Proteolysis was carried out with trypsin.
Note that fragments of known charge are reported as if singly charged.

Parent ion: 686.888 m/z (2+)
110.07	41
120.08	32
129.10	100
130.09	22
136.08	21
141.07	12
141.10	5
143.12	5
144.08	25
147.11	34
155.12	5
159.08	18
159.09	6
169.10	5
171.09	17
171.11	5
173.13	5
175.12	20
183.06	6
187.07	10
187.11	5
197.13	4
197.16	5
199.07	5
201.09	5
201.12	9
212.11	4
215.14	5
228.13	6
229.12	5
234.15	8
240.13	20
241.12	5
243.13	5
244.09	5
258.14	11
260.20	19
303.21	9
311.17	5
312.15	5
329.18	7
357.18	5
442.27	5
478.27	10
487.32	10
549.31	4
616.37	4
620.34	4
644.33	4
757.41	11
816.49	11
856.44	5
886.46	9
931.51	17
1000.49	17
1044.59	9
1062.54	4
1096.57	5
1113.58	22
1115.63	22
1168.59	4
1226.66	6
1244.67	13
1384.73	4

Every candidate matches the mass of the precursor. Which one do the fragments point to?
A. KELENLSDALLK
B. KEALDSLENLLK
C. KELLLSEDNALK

It's B: KEALDSLENLLK.

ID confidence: 0.99
Interpreted peaks: 129.10: y_1-H2O, 147.11: y_1, 130.09: y_1-NH3, 1115.63: y_10, 1113.58: b_10, 240.13: b_2-H2O, 260.20: y_2, 1000.49: b_9, 931.51: y_8, 1244.67: y_11, 816.49: y_7, 258.14: b_2, 757.41: b_7, 487.32: y_4, 886.46: b_8, 1044.59: y_9, 329.18: b_3, 1226.66: b_11, 442.27: b_4, 241.12: b_2-NH3, 357.18: internal LEN, 311.17: b_3-H2O, 644.33: b_6, 616.37: y_5